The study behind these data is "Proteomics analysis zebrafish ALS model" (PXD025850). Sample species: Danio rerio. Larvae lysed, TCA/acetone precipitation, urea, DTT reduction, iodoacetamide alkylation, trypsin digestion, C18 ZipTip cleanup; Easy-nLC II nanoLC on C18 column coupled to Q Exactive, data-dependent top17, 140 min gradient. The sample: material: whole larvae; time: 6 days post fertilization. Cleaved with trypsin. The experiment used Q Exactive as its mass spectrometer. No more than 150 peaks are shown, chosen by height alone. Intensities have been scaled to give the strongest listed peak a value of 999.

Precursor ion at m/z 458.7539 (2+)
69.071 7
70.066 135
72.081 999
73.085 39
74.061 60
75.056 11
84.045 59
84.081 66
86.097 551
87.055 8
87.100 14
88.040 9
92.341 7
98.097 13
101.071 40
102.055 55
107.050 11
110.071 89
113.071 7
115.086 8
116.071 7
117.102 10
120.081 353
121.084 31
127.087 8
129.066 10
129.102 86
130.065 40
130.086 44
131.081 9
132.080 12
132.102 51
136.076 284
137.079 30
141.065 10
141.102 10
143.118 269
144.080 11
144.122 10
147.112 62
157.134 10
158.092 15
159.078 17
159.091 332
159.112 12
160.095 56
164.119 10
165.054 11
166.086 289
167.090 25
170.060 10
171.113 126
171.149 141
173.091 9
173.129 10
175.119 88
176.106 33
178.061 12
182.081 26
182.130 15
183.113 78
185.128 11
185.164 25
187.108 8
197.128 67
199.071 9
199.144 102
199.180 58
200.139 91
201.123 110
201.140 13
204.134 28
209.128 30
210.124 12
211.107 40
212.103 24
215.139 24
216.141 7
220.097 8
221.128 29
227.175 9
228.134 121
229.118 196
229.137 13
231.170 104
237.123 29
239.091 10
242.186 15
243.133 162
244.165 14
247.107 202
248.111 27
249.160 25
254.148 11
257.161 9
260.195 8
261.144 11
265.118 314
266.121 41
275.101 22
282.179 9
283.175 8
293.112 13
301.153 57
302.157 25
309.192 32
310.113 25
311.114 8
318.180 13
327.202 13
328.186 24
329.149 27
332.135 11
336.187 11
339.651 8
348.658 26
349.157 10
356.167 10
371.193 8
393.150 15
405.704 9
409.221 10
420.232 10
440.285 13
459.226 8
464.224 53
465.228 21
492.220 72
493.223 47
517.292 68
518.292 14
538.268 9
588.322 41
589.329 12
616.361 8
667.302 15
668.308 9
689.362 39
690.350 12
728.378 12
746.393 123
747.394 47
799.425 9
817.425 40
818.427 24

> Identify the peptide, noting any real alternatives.
VAGTAGWVR
P(correct): 99%

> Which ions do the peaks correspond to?
V immonium = 72.08, V immonium 13C = 73.09, T immonium = 74.06, a(2)+ = 143.12, a(2)+ 13C = 144.12, y(1)-NH3+ = 158.09, W immonium = 159.09, W immonium 13C = 160.10, b(2)+ = 171.11, y(1)+ = 175.12, a(3)+ = 200.14, a(3)+ 13C = 201.14, b(3)-H2O+ = 210.12, b(3)+ = 228.13, b(3)+ 13C = 229.14, y(2)-NH3+ = 257.16, int AGTA = 301.15, int AGTA 13C = 302.16, y(6)-H2O++ = 336.19, y(8)++ = 409.22, y(4)+ = 517.29, y(4)+ 13C = 518.29, y(5)+ = 588.32, y(5)+ 13C = 589.33, y(6)+ = 689.36, y(7)-H2O+ = 728.38, y(7)+ = 746.39, y(7)+ 13C = 747.39, y(8)-H2O+ = 799.43, y(8)+ = 817.43, y(8)+ 13C = 818.43

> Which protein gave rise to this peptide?
Solute carrier family 3 member 2a (slc3a2a, F1QSI9), residues 59 to 67.